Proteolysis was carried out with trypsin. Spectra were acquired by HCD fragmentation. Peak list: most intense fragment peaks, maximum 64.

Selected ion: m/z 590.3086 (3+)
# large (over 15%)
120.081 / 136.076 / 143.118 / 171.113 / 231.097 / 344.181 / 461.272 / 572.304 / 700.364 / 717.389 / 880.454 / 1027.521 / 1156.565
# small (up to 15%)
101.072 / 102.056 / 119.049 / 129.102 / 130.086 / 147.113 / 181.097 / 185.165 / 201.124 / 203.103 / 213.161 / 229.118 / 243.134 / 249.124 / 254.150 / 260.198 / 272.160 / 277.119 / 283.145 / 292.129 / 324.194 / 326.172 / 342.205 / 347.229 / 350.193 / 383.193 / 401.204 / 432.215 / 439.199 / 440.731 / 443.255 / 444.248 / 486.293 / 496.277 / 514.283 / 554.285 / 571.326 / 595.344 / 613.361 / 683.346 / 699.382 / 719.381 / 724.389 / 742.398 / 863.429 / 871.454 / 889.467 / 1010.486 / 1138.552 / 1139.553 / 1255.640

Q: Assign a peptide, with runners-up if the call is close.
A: GLTELVEFYQQNSLK (confidence 99%)

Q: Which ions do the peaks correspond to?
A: 101.072 imm Q, 102.056 imm E, 120.081 imm F, 129.102 y(1)-H2O, 130.086 y(1)-NH3, 136.076 imm Y, 143.118 a(2), 147.113 y(1), 171.113 b(2), 185.165 int LV-CO, 201.124 int SL, 203.103 int TE-CO, 213.161 int LV, 229.118 int VE, 231.097 int TE, 243.134 int EL, 249.124 int EF-CO, 254.150 b(3)-H2O, 260.198 y(2), 272.160 b(3), 277.119 int EF, 292.129 int YQ, 324.194 int ELV-H2O, 326.172 int LTE-H2O, 342.205 int ELV, 344.181 int LTE, 347.229 y(3), 350.193 y(6)-H2O^2, 383.193 b(4)-H2O, 401.204 b(4), 432.215 y(7)-NH3^2, 439.199 int FYQ, 440.731 y(7)^2, 444.248 y(4)-NH3, 461.272 y(4), 486.293 a(5), 496.277 b(5)-H2O, 514.283 b(5), 571.326 y(5)-H2O, 572.304 y(5)-NH3, 595.344 b(6)-H2O, 613.361 b(6), 699.382 y(6)-H2O, 700.364 y(6)-NH3, 717.389 y(6), 724.389 b(7)-H2O, 742.398 b(7), 863.429 y(7)-NH3, 871.454 b(8)-H2O, 880.454 y(7), 889.467 b(8), 1010.486 y(8)-NH3, 1027.521 y(8), 1138.552 y(9)-H2O, 1156.565 y(9), 1255.640 y(10)

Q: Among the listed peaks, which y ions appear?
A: y1, y2, y3, y4, y6, y7, y8, y9 and y10.

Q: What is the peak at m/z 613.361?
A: Ion b(6) is the peak at m/z 613.361: the first 6 residues (GLTELV), charge 1+.